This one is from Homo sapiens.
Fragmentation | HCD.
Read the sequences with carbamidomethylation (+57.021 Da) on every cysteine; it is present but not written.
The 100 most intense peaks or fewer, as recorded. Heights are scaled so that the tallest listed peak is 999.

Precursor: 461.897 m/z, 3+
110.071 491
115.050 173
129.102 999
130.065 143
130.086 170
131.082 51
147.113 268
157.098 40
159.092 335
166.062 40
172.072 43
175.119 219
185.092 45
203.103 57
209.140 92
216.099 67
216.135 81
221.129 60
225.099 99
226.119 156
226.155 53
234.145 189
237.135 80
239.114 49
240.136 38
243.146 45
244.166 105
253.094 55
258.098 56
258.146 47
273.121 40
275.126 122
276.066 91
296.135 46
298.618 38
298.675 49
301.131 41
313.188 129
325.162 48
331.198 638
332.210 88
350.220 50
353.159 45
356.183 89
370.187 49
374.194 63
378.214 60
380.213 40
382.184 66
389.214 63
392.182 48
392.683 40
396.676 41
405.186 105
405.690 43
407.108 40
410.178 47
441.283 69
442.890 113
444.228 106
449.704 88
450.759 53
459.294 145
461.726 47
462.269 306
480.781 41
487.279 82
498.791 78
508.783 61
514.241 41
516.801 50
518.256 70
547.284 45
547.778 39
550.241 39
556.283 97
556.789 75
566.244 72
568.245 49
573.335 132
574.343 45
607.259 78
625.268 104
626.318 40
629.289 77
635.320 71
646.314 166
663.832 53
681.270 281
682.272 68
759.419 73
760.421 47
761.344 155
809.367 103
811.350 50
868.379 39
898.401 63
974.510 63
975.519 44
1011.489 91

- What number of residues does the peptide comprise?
  13 residues long.

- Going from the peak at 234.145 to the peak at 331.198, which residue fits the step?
  The residue mass of proline (P) is 97.053, which matches the gap of 97.053.

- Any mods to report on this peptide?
  Nope.

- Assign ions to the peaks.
  110.07: H immonium, 115.05: b2, 129.10: y1-H2O, 130.09: y1-NH3, 147.11: y1, 157.10: y3-H2O 2+, 159.09: W immonium, 172.07: b3, 216.10: internal GGT, 216.14: y2-H2O, 234.15: y2, 273.12: b4, 296.14: internal GTH, 313.19: y3-H2O, 331.20: y3, 353.16: internal HSQ, 380.21: y6 2+, 382.18: a5, 410.18: b5, 441.28: y4-H2O, 442.89: y12 3+, 459.29: y4, 547.28: y9-H2O 2+, 547.78: y9-NH3 2+, 556.28: y9 2+, 556.79: y9 2+ iso1, 573.34: y5, 574.34: y5 iso1, 607.26: b7-H2O, 625.27: b7, 626.32: y11-H2O 2+, 635.32: y11 2+, 663.83: y12 2+, 759.42: y6, 760.42: y6 iso1, 811.35: b8, 974.51: y8, 975.52: y8 iso1

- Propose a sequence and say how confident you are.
  1) GGGTHSQWNKPSK: 99%